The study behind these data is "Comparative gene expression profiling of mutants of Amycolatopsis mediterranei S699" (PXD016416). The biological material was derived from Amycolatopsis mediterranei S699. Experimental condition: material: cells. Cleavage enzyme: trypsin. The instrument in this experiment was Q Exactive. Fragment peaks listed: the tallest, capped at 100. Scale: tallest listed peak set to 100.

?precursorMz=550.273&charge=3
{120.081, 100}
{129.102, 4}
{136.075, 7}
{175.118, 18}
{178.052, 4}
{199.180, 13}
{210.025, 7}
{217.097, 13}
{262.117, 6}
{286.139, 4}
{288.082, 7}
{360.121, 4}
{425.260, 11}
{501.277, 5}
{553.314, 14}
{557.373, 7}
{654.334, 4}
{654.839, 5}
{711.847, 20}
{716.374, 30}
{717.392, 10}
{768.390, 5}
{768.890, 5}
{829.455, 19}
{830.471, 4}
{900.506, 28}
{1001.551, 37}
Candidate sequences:
1. FNDDGVTALYQHLR (very high)
Mods: none
Elemental formula: C73H109N21O23
Backbone bonds with an ion: 8 of 13
Protein match: Fused isobutyryl-CoA mutase (icmF, A0A9R0NUS2)
Residues: 383-396
Fragment matches: {"175.118": "y(1)", "425.260": "y(3)", "553.314": "y(4)", "716.374": "y(5)", "829.455": "y(6)", "900.506": "y(7)", "1001.551": "y(8)", "501.277": "y(8)(2+)", "262.117": "b(2)", "360.121": "b(3)-NH3", "288.082": "internal-DDG", "120.081": "F immonium", "136.075": "Y immonium"}